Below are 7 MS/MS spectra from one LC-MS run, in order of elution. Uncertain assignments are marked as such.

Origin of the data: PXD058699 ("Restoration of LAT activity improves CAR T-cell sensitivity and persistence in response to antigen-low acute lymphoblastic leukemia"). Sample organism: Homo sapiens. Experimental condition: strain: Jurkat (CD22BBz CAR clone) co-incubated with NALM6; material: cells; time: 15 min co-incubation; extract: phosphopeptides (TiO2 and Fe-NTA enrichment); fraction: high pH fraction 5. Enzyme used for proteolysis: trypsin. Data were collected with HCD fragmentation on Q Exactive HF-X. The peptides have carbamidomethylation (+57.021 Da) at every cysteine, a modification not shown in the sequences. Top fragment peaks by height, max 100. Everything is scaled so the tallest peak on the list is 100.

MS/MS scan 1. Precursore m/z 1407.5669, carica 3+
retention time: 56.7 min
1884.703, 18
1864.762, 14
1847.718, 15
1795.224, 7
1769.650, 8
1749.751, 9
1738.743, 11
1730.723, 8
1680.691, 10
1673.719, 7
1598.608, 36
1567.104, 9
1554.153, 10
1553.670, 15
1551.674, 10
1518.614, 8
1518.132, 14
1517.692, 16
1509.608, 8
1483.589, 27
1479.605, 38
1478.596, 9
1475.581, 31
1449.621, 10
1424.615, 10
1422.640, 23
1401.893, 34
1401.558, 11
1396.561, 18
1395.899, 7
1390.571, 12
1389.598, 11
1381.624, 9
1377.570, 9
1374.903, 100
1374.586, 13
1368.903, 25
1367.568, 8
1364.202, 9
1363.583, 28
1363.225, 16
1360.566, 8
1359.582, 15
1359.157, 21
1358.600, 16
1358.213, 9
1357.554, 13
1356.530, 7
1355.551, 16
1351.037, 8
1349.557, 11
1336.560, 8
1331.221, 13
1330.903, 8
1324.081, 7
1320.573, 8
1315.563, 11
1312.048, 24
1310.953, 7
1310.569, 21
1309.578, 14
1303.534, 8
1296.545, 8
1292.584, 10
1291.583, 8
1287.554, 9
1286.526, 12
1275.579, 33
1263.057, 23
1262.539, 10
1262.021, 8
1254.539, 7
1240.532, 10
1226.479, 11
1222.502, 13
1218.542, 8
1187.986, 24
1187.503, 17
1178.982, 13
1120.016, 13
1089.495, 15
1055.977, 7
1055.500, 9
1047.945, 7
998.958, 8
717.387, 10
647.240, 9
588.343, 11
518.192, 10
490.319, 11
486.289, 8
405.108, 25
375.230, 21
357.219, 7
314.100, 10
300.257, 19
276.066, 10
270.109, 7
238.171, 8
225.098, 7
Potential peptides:
1. DCELENQEAHEQDGNDELK[Label:2H(4)]DS[Phospho]EEFGENEEENVHSK[Label:2H(4)] [99%]
Precursor error: -0.2 ppm | Source protein: SAFB-like transcription modulator (SLTM, Q9NWH9)
Peak assignments:
* 225.098 = int HS
* 238.171 = y2
* 276.066 = b2
* 357.219 = y3-H2O
* 375.230 = y3
* 405.108 = b3
* 518.192 = b4
* 588.343 = y5
* 647.240 = b5
* 717.387 = y6
* 998.958 = y17-H3PO4(2+)
* 1047.945 = y17(2+)
* 1055.500 = y18-H3PO4(2+)
* 1089.495 = y9
* 1120.016 = y19-H3PO4(2+)
* 1178.982 = b20-NH3(2+)
* 1187.503 = b20(2+)
* 1218.542 = y10
* 1226.479 = b10
* 1263.057 = y22-H3PO4(2+)
* 1275.579 = y11
* 1286.526 = b22-H3PO4(2+)
* 1303.534 = y22-NH3(2+)
* 1312.048 = y22(2+)
* 1320.573 = y23-H3PO4(2+)
* 1351.037 = b23-H3PO4(2+)
* 1360.566 = y23-H2O(2+)
* 1374.903 = precursor-H3PO4(3+)
* 1401.558 = precursor-H2O(3+)
* 1401.893 = precursor-NH3(3+)
* 1422.640 = y12
* 1424.615 = y24-H2O(2+)
* 1483.589 = b12
* 1551.674 = y13
* 1598.608 = b13
* 1730.723 = y29(2+)
* 1738.743 = y30-H3PO4(2+)
* 1749.751 = y15-H3PO4
* 1769.650 = b15
* 1847.718 = y15
* 1864.762 = y16-H3PO4
* 1884.703 = b16

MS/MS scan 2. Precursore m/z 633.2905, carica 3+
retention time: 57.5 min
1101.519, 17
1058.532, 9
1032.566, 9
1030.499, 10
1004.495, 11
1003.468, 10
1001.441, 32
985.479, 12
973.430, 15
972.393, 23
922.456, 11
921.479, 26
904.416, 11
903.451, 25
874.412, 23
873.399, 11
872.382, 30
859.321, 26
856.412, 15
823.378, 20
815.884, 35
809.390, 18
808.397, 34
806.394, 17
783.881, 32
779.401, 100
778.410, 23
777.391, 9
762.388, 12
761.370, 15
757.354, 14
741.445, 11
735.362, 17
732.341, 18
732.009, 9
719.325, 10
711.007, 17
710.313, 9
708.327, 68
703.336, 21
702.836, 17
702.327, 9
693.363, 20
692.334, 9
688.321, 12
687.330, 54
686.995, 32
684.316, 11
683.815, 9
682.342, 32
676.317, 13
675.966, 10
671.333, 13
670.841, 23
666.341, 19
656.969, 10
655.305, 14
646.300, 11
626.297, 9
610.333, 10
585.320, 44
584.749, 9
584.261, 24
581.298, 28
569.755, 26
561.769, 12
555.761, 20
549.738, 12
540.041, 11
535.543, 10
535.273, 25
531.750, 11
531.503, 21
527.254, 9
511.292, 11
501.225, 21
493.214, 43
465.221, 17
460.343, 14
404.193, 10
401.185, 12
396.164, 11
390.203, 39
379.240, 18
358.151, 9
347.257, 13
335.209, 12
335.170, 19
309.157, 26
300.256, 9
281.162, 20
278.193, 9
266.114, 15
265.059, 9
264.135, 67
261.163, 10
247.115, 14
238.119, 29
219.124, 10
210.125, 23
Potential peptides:
1. K[Label:2H(4)]NS[Phospho]SQDDLFPTSDTPR[Label:13C(6)] [50%]
2. K[Label:2H(4)]NSS[Phospho]QDDLFPTSDTPR[Label:13C(6)] [45%]
Positional isomers that this scan does not fully resolve.
Source protein: RNA polymerase II-associated protein 3 (RPAP3, Q9H6T3)
Peak assignments (top candidate):
* 261.163 = y2-NH3
* 278.193 = y2
* 379.240 = y3
* 390.203 = y7(2+)
* 396.164 = b3-H2O
* 581.298 = y5
* 626.297 = y11-H2O(2+)
* 646.300 = b6-H3PO4
* 682.342 = y6
* 779.401 = y7
* 859.321 = b7
* 874.412 = b8-H3PO4
* 972.393 = b8

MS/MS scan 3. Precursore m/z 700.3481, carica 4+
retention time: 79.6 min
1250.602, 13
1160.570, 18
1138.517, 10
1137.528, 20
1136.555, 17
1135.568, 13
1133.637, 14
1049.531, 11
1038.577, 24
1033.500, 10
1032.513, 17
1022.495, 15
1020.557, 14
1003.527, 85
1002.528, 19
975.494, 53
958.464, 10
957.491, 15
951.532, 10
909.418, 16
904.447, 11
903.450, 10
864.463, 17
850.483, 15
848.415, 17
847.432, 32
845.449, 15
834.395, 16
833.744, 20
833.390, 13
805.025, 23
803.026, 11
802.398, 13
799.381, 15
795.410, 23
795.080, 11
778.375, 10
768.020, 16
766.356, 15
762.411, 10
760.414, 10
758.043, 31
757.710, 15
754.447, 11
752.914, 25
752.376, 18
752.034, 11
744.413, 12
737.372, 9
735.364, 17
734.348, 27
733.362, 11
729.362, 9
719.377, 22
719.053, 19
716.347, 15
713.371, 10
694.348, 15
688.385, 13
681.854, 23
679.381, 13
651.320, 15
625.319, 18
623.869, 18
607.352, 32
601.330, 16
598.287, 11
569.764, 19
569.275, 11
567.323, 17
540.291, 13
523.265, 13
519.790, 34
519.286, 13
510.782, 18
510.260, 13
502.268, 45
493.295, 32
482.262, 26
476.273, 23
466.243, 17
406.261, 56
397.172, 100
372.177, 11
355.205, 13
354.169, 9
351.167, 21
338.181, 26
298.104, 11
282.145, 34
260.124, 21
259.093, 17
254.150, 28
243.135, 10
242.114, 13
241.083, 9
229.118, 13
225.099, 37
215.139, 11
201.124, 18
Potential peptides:
1. EGLDISHLQGQEELLSS[Phospho]QEK[Label:2H(4)]SPGTK[Label:2H(4)] [85%]
2. anything else [15%]
Precursor error: +0.4 ppm | Source protein: Solute carrier family 12 member 2 (SLC12A2, P55011)
Peak assignments:
* 242.114 = int SPG
* 282.145 = b3-H2O
* 338.181 = int ISH
* 354.169 = int EEL-H2O
* 372.177 = int EEL
* 397.172 = b4-H2O
* 406.261 = y4
* 466.243 = int SHLQ
* 476.273 = y5-NH3
* 493.295 = y5
* 510.260 = b5-H2O
* 519.790 = y10-H3PO4(2+)
* 625.319 = y11(2+)
* 681.854 = y12(2+)
* 734.348 = b7-H2O
* 737.372 = y13-H2O(2+)
* 754.447 = y7
* 757.710 = y20(3+)
* 758.043 = y20(3+) 13C
* 795.410 = y21(3+)
* 802.398 = y14-NH3(2+)
* 833.744 = y22(3+)
* 847.432 = b8-H2O
* 903.450 = y16(2+)
* 951.532 = y9-H3PO4
* 958.464 = y17-H2O(2+)
* 975.494 = b9-H2O
* 1032.513 = b10-H2O
* 1033.500 = b10-NH3
* 1038.577 = y10-H3PO4
* 1049.531 = y9
* 1136.555 = y10
* 1160.570 = b11-H2O

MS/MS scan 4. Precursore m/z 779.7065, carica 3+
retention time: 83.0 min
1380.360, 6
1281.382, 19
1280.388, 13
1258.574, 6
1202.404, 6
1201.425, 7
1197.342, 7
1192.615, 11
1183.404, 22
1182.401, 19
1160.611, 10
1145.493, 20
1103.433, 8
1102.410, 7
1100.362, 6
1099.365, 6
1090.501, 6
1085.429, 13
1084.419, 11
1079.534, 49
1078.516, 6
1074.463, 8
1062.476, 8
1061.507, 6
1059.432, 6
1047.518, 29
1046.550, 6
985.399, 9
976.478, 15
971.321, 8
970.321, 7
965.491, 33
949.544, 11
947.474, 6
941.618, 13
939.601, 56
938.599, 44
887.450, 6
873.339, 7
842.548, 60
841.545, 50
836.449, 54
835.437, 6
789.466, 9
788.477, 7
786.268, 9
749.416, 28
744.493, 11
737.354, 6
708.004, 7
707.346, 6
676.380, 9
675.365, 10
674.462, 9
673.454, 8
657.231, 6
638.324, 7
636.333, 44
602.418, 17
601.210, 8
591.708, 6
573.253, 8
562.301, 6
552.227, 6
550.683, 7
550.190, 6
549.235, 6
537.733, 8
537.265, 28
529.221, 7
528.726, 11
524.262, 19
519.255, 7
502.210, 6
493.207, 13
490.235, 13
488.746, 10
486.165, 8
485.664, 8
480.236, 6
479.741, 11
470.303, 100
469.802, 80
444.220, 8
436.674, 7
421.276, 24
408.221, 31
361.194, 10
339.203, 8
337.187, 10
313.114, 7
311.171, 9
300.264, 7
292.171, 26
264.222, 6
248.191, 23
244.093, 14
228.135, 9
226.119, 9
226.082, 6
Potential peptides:
1. VAAS[Phospho]PK[Label:2H(4)]S[Phospho]PTAALNESLVECPK[Label:2H(4)] [95%]
Precursor error: +0.0 ppm | Source protein: Centrosomal protein of 55 kDa (CEP55, Q53EZ4)
Peak assignments:
* 248.191 = y2
* 311.171 = b4-H3PO4
* 408.221 = y3
* 488.746 = b10-H3PO4(2+)
* 493.207 = b9-H2O(2+)
* 502.210 = b9(2+)
* 519.255 = y4-H2O
* 524.262 = b11-H3PO4(2+)
* 528.726 = b10-H2O(2+)
* 529.221 = b10-NH3(2+)
* 537.265 = y4
* 537.733 = b10(2+)
* 573.253 = b11(2+)
* 636.333 = y5
* 638.324 = b6
* 707.346 = b7-H3PO4
* 749.416 = y6
* 836.449 = y7
* 947.474 = y8-H2O
* 965.491 = y8
* 976.478 = b10-H3PO4
* 1047.518 = b11-H3PO4
* 1074.463 = b10
* 1079.534 = y9
* 1145.493 = b11
* 1160.611 = b12-H3PO4
* 1192.615 = y10
* 1258.574 = b12

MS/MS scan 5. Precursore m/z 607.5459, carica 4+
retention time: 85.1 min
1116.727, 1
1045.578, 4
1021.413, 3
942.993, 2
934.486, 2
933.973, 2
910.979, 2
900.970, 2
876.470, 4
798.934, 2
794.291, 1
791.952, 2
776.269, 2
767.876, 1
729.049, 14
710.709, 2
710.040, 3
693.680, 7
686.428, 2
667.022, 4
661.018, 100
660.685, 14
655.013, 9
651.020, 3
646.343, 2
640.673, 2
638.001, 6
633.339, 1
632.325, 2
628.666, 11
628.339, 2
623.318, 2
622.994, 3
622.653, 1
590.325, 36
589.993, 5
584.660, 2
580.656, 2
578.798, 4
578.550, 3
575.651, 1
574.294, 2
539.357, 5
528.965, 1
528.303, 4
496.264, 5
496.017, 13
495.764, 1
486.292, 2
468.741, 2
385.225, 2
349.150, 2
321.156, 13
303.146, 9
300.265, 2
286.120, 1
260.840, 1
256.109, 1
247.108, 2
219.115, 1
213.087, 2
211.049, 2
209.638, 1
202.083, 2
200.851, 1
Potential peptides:
1. GSGFPDGEGS[Phospho]SR[Label:13C(6)]R[Label:13C(6)]PTLTTFFGR[Label:13C(6)] [15%]
2. GSGFPDGEGSS[Phospho]R[Label:13C(6)]R[Label:13C(6)]PTLTTFFGR[Label:13C(6)] [15%]
3. anything else [70%]
Positional isomers that this scan does not fully resolve.
Peak assignments (top candidate):
* 202.083 = b3
* 321.156 = a4
* 349.150 = b4
* 385.225 = y3
* 486.292 = y12(3+)
* 622.994 = y16(3+)
* 633.339 = y5
* 693.680 = y18(3+)
* 791.952 = y14-H3PO4(2+)
* 933.973 = y16(2+)
* 1045.578 = y9

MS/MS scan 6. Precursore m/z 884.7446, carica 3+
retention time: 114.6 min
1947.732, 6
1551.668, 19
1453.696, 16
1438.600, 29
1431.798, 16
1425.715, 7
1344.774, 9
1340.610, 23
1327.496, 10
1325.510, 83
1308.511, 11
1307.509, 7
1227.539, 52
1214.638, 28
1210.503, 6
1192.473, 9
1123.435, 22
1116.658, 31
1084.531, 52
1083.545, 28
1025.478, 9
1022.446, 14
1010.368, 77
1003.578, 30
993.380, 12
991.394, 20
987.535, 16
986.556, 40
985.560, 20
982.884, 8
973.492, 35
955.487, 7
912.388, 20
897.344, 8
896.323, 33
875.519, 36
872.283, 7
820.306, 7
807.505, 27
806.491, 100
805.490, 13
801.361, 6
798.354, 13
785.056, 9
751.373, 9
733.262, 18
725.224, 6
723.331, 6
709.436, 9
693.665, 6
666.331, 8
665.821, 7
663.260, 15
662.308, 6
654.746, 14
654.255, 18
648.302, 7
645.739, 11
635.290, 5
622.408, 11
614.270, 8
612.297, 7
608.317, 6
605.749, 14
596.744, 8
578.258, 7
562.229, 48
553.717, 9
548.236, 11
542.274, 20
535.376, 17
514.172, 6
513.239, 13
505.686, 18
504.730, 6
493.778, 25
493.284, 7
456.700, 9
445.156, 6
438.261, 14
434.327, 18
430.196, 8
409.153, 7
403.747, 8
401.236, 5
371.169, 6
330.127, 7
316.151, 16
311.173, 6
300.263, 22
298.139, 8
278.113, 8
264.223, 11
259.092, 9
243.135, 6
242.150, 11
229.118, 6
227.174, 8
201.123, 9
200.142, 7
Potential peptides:
1. R[Label:13C(6)]S[Phospho]DSSGGYNLSDIIQS[Phospho]PSSTGLLK[Label:2H(4)] [80%]
2. R[Label:13C(6)]SDS[Phospho]SGGYNLSDIIQS[Phospho]PSSTGLLK[Label:2H(4)] [10%]
3. R[Label:13C(6)]SDSS[Phospho]GGYNLSDIIQS[Phospho]PSSTGLLK[Label:2H(4)] [5%]
Positional isomers that this scan does not fully resolve.
Source protein: Inhibitor of Bruton tyrosine kinase (IBTK, Q9P2D0)
Peak assignments (top candidate):
* 201.123 = int LS
* 227.174 = int II
* 229.118 = int DI
* 242.150 = int IQ
* 264.223 = y2
* 278.113 = int YN
* 298.139 = int LSD-H2O
* 316.151 = int LSD
* 330.127 = b2
* 403.747 = y8(2+)
* 430.196 = int NLSD
* 434.327 = y4
* 438.261 = y9-H3PO4(2+)
* 445.156 = b3
* 456.700 = b9-H3PO4(2+)
* 505.686 = b9(2+)
* 513.239 = b10-H3PO4(2+)
* 514.172 = b4-H2O
* 535.376 = y5
* 542.274 = y10-H2O(2+)
* 553.717 = b10-NH3(2+)
* 562.229 = b10(2+)
* 578.258 = b6-H3PO4
* 596.744 = b11-H2O(2+)
* 605.749 = b11(2+)
* 614.270 = b12-H3PO4(2+)
* 622.408 = y6
* 635.290 = b7-H3PO4
* 654.255 = b12-H2O(2+)
* 654.746 = b12-NH3(2+)
* 663.260 = b12(2+)
* 709.436 = y7
* 733.262 = b7
* 798.354 = b8-H3PO4
* 806.491 = y8
* 875.519 = y9-H3PO4
* 896.323 = b8
* 912.388 = b9-H3PO4
* 955.487 = y9-H2O
* 973.492 = y9
* 1003.578 = y10-H3PO4
* 1010.368 = b9
* 1025.478 = b10-H3PO4
* 1083.545 = y10-H2O
* 1084.531 = y10-NH3
* 1116.658 = y11-H3PO4
* 1123.435 = b10
* 1192.473 = b11-H2O
* 1210.503 = b11
* 1214.638 = y11
* 1227.539 = b12-H3PO4
* 1307.509 = b12-H2O
* 1308.511 = b12-H2O 13C
* 1325.510 = b12
* 1340.610 = b13-H3PO4
* 1344.774 = y13-H3PO4
* 1425.715 = y13-NH3
* 1431.798 = y14-H3PO4
* 1438.600 = b13
* 1453.696 = b14-H3PO4
* 1551.668 = b14

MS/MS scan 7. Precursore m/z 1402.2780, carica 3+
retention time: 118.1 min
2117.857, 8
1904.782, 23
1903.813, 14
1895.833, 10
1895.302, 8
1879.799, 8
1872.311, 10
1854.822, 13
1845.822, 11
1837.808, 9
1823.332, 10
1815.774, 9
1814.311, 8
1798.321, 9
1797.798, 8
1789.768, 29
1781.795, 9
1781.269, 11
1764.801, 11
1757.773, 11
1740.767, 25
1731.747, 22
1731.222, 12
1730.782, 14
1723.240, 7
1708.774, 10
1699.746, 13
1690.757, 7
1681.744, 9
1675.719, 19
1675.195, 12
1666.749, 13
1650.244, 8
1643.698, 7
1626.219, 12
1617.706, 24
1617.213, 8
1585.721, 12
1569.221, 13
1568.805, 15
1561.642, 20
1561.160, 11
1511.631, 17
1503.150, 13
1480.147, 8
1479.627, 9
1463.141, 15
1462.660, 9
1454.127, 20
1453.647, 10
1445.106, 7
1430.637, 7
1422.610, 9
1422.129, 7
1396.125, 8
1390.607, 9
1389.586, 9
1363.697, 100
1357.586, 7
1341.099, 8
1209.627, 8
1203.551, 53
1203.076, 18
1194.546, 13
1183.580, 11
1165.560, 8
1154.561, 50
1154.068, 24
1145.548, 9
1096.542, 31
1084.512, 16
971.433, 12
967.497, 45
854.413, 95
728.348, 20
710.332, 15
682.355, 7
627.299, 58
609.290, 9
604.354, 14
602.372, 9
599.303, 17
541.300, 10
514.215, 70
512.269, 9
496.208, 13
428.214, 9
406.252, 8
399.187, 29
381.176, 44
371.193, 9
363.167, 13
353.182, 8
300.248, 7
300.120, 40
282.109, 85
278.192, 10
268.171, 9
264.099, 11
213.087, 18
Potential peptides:
1. DPSVDITQDLVDESEEER[Label:13C(6)]FDDM[Oxidation]SS[Phospho]PGLELPSCELSR[Label:13C(6)] [65%]
2. DPSVDITQDLVDES[Phospho]EEER[Label:13C(6)]FDDM[Oxidation]SSPGLELPSCELSR[Label:13C(6)] [20%]
3. DPSVDITQDLVDESEEER[Label:13C(6)]FDDM[Oxidation]S[Phospho]SPGLELPSCELSR[Label:13C(6)] [10%]
Positional isomers that this scan does not fully resolve.
Source protein: Serine/threonine-protein phosphatase 4 regulatory subunit 3A (PPP4R3A, Q6IN85)
Peak assignments (top candidate):
* 213.087 = b2
* 268.171 = y2
* 282.109 = b3-H2O
* 300.120 = b3
* 371.193 = a4
* 381.176 = b4-H2O
* 399.187 = b4
* 496.208 = b5-H2O
* 512.269 = int PSVDI
* 514.215 = b5
* 599.303 = a6
* 609.290 = b6-H2O
* 627.299 = b6
* 682.355 = y12(2+)
* 710.332 = b7-H2O
* 728.348 = b7
* 854.413 = y7
* 967.497 = y8
* 971.433 = b9
* 1084.512 = b10
* 1096.542 = y9
* 1183.580 = b11
* 1209.627 = y10
* 1357.586 = y23-CH4SO(2+)
* 1363.697 = y12
* 1389.586 = y23(2+)
* 1445.106 = y24-H2O(2+)
* 1454.127 = y24(2+)
* 1479.627 = y25-CH4SO(2+)
* 1511.631 = y25(2+)
* 1561.160 = y26(2+)
* 1626.219 = y28-H3PO4(2+)
* 1675.195 = y28(2+)
* 1740.767 = y30-H3PO4(2+)
* 1757.773 = y30-CH4SO(2+)
* 1781.269 = y30-NH3(2+)
* 1781.795 = y16-H3PO4
* 1789.768 = y30(2+)
* 1837.808 = y31-NH3(2+)
* 1854.822 = y32-H3PO4(2+)
* 1879.799 = y16
* 1895.302 = y32-NH3(2+)
* 1903.813 = y32(2+)